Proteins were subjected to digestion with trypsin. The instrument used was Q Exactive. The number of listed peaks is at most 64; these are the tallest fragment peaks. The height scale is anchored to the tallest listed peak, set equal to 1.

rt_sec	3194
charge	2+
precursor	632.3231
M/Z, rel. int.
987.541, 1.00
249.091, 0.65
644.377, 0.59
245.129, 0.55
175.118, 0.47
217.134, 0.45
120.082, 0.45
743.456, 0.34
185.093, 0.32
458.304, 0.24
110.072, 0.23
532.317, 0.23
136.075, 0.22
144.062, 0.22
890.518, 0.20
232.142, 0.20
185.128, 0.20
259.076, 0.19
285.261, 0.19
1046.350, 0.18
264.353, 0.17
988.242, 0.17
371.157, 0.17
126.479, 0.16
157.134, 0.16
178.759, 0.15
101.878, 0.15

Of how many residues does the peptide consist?
11 residues in total.

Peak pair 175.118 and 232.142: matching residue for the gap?
Gap: 57.024 | Match: glycine (G) | Residue mass: 57.021

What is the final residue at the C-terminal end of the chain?
R = arginine.

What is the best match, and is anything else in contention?
M[+15.9949]EPFVGELIGR
ID confidence: near certain

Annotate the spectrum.
249.091 → a2+
644.377 → y6+
245.129 → internal PF
175.118 → y1+
217.134 → internal PF-CO
120.082 → imm F
743.456 → y7+
458.304 → y4+
890.518 → y8+
232.142 → y2+
259.076 → b2-H2O+

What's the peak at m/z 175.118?
m/z 175.118 is assigned as y1+, that is, the last residue (R), charge 1+.

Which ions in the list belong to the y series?
y1, y2, y4, y6, y7 and y8.

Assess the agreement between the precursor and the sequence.
m/z calculated: 632.3237. Resulting error: -1.0 ppm.

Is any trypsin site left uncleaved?
None.